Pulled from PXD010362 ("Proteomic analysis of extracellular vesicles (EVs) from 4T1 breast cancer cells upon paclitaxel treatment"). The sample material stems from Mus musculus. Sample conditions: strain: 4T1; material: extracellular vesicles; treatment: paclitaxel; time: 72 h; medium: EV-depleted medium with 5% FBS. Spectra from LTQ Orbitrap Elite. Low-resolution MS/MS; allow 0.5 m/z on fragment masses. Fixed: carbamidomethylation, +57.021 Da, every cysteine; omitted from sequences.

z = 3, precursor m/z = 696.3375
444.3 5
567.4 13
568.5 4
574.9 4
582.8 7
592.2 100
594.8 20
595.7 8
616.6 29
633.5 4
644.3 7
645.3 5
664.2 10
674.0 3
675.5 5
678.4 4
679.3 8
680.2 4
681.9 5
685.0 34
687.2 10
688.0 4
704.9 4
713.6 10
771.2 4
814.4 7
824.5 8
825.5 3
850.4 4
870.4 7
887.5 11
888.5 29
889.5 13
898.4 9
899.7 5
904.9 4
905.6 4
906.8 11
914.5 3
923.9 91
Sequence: none found